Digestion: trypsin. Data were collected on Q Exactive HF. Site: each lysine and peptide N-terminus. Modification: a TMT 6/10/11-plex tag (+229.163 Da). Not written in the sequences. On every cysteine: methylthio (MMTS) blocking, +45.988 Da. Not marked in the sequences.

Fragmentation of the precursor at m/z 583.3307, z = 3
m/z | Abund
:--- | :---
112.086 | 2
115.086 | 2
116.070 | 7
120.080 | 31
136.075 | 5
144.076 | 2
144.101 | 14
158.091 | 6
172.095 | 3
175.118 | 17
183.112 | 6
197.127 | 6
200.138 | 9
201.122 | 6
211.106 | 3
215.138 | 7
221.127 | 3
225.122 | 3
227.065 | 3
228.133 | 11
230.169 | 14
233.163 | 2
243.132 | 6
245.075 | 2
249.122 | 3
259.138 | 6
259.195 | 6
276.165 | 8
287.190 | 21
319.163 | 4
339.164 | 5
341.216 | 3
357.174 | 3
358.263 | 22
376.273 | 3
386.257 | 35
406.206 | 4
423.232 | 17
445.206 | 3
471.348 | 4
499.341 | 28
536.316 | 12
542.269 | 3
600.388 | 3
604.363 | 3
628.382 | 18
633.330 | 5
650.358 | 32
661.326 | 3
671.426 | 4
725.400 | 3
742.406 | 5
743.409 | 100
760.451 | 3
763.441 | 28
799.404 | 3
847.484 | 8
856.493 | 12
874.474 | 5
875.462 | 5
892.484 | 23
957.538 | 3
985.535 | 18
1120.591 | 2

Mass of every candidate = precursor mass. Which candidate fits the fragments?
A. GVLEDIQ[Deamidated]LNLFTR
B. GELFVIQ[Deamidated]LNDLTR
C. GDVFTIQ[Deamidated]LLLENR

A fits best. Totals of matched b and y ions: 15 for A, 3 for B and 2 for C.

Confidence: 99%
Fragment assignments:
ion	m/z
imm(R-NH3)	112.086
imm(F)	120.080
y1-NH3	158.091
y1	175.118
LN-CO internal	200.138
LE-CO internal	215.138
FT-CO internal	221.127
LE-H2O internal	225.122
ED-H2O internal	227.065
LN internal	228.133
whole tag	230.169
LE internal	243.132
ED internal	245.075
FT internal	249.122
y2-NH3	259.138
a1	259.195
y2	276.165
b1	287.190
LNL internal	341.216
Q[Deamidated]LN internal	357.174
a2	358.263
b2	386.257
y3-NH3	406.206
y3	423.232
a3	471.348
b3	499.341
y4	536.316
a4	600.388
b4	628.382
y5-NH3	633.330
y5	650.358
b5-H2O	725.400
b5	743.409
y6	763.441
b6	856.493
y7-H2O	874.474
y7-NH3	875.462
y7	892.484
a7	957.538
b7	985.535
y9	1120.591